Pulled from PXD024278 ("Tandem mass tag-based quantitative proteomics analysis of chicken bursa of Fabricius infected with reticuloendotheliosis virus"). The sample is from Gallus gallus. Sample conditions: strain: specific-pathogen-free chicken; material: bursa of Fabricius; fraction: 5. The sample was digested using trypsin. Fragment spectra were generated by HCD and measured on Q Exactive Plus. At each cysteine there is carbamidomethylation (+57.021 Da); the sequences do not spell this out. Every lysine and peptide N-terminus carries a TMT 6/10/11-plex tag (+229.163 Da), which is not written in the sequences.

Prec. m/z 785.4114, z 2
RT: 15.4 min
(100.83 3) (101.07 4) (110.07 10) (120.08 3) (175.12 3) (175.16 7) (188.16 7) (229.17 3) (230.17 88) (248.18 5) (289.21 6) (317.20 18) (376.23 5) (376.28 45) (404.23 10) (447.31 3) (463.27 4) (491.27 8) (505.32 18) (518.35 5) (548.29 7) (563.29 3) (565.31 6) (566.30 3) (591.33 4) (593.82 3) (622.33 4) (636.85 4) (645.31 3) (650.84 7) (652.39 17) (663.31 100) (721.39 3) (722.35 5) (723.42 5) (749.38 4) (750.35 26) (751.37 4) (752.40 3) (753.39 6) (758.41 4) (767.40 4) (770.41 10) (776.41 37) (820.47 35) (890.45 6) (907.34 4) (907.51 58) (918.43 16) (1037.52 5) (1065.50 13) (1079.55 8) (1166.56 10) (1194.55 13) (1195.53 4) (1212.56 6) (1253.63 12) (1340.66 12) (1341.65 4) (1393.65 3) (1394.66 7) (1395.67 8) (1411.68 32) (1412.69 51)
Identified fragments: 376.28 [y1 +K] | 505.32 [y2 +E] | 652.39 [y3 +F] | 723.42 [y4 +A] | 820.47 [y5 +P] | 907.51 [y6 +S] | 1079.55 [y8 +GD] | 1253.63 [y10 +SS] | 317.20 [b1 +S] | 404.23 [b2 +S] | 491.27 [b3 +S] | 548.29 [b4 +G] | 663.31 [b5 +D] | 750.35 [b6 +S] | 918.43 [b8 +PA] | 1065.50 [b9 +F] | 1194.55 [b10 +E] | 289.21 [a1] | 376.23 [a2] | 463.27 [a3] | 722.35 [a6] | 776.41 [parent-H2O^2] | 120.08 [F immonium] | 230.17 [whole tag]
Best match: SSSGDSPAFEK [very strong]
Modifications: only the fixed ones | Monoisotopic mass: 1568.8088 Da | Backbone bonds with an ion: 10 of 10 | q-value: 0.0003 | Species: Gallus gallus | Neutral mass: 1568.808 Da